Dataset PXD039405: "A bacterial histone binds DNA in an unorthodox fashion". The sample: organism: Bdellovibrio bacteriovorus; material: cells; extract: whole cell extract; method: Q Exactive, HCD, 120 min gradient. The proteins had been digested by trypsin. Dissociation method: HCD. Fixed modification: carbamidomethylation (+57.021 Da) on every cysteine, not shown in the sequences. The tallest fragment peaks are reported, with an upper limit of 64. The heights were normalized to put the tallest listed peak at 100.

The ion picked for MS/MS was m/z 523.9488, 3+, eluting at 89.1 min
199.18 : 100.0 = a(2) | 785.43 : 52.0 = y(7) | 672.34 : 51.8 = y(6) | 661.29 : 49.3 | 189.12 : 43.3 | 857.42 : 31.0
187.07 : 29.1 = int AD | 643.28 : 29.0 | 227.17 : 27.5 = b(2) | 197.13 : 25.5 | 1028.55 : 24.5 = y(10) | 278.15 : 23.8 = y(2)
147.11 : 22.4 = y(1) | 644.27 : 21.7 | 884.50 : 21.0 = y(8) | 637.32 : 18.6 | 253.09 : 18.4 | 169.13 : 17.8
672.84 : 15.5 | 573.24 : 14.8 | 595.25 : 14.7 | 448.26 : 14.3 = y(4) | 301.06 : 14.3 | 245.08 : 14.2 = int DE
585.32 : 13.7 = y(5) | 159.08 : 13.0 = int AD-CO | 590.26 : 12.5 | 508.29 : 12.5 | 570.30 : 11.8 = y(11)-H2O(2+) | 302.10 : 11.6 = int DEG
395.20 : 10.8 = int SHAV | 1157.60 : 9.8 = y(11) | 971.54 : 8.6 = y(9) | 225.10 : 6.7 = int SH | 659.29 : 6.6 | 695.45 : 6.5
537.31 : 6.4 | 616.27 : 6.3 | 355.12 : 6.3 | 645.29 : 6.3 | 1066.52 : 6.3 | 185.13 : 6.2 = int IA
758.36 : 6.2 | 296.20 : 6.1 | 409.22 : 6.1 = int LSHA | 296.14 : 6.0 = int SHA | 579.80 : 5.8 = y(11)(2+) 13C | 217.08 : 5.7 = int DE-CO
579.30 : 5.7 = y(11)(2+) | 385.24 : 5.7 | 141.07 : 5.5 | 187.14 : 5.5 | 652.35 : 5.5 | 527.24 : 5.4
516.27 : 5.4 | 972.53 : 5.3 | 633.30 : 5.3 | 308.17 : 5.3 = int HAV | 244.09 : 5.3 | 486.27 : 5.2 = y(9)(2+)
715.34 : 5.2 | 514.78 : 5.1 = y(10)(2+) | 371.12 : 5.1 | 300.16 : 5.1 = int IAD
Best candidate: IIADEGSVLSHAVMK [almost certain]
Chemical formula: C68H116N18O22S
Calculated monoisotopic mass: 1568.8232 Da
Precursor error: +0.9 ppm
Explained intensity: 53%
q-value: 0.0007
Neutral mass: 1568.825 Da
Residues the ladder does not order: A3-D4, A12-V13